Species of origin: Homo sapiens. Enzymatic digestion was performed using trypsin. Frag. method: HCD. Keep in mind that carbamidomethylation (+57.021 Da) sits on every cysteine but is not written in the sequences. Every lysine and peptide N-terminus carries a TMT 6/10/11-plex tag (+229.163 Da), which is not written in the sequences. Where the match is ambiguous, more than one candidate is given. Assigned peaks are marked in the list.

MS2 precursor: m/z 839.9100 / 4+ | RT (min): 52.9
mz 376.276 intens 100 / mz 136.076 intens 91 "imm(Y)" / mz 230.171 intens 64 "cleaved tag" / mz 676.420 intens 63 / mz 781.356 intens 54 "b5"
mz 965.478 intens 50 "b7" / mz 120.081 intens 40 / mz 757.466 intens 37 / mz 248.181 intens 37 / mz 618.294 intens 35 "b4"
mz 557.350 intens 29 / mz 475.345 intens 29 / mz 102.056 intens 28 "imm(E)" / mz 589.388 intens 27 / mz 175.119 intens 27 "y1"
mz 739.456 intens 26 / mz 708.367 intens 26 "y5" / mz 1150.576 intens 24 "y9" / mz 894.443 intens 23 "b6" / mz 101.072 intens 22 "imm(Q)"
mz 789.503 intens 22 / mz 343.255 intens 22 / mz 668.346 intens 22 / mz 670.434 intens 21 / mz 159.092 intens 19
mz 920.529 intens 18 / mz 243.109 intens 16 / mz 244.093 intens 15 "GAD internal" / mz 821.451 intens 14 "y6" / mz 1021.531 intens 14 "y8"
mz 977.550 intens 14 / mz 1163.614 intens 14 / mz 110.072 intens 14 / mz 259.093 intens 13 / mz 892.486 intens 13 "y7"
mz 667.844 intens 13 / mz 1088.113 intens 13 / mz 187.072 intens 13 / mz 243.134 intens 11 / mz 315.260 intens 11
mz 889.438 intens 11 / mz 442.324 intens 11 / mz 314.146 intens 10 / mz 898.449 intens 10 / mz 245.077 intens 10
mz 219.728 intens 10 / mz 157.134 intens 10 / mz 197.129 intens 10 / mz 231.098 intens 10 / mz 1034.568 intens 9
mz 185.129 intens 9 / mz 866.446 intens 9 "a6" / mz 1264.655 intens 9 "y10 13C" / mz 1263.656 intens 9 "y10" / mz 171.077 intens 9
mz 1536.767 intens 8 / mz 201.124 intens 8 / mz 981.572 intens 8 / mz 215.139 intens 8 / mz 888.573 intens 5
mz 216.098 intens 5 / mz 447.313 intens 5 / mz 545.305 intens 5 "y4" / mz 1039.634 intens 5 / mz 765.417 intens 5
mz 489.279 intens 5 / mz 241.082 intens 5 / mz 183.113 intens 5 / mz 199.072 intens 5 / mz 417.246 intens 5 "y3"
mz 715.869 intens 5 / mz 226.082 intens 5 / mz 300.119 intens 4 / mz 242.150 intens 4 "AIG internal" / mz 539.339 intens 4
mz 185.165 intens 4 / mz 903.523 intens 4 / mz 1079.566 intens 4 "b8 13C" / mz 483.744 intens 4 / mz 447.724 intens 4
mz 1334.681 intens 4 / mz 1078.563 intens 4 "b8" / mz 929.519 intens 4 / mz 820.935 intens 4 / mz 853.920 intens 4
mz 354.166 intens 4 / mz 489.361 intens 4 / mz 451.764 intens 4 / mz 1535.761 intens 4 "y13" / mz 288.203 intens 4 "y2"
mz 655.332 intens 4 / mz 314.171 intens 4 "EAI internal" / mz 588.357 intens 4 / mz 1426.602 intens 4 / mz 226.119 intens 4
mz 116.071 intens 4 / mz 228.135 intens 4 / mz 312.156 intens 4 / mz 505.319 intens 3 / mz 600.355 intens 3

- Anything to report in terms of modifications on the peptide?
  None to report.

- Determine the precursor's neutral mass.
  Using (m/z − 1.00728) × 4, the mass is 3355.611 Da.

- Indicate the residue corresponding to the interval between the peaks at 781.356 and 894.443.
  The peaks are 113.087 apart, matching leucine or isoleucine (L/I) with residue mass 113.084.

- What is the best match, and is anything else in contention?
  TGDDYIAIGADEEELGSQIEEAIYQEIR
Posterior probability: 0.99

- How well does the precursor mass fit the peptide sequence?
  -1.1 ppm, based on a calculated m/z of 839.9109.

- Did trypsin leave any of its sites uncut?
  There are none.

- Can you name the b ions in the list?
  b4, b5, b6, b7 and b8.

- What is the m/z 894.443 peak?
  Ion: b6. m/z: 894.443. Corresponds to the first 6 residues (TGDDYI), charge 1+.